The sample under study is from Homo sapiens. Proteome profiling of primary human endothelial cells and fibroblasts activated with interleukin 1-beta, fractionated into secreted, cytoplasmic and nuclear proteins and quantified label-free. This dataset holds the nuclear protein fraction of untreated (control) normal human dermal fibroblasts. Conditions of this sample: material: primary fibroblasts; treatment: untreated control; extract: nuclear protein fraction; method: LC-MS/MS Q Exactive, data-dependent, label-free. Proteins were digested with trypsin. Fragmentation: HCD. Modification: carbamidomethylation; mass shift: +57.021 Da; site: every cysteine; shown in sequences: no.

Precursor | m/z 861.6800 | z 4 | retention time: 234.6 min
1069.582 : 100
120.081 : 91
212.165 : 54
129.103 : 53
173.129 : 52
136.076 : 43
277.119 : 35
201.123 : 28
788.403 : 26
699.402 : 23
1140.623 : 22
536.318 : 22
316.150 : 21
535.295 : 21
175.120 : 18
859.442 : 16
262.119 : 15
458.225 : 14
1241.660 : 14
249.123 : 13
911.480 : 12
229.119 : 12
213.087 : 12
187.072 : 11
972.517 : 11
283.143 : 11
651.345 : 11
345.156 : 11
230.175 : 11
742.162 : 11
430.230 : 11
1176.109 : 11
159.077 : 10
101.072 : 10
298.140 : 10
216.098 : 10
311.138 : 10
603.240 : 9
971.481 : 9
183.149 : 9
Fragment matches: 175.120 -> y1, 536.318 -> y4, 651.345 -> y5, 788.403 -> y6, 859.442 -> y7, 430.230 -> y7++, 972.517 -> y8, 1069.582 -> y9, 535.295 -> y9++, 1140.623 -> y10, 1241.660 -> y11, 971.481 -> y16++, 187.072 -> b2, 458.225 -> b5, 699.402 -> b7, 911.480 -> b9, 159.077 -> a2, 173.129 -> internal-SI-CO, 201.123 -> internal-SI, 213.087 -> internal-PD, 216.098 -> internal-NT, 229.119 -> internal-DL, 249.123 -> internal-TF, 262.119 -> internal-FN, 277.119 -> internal-FE, 283.143 -> internal-YF-CO, 298.140 -> internal-DSI-H2O, 311.138 -> internal-YF, 316.150 -> internal-DSI, 603.240 -> internal-PDFQD, 101.072 -> imm Q, 120.081 -> imm F, 136.076 -> imm Y
Sequence: ADTGLKLPDFQDSIFEYFNTAPLAHDLTFR via the M+1 peak [0.85]
PTMs: none; Elemental formula: C159H232N38O48; Theoretical neutral mass: 3441.6881 Da; Share of listed intensity explained: 82%; Cleavages seen: 14 of 29; Taxon: Homo sapiens; Residues whose order the peaks leave open: A1-D2, T3-L5, K6-L7, P8-D9, F10-I14, F15-N19, L27-F29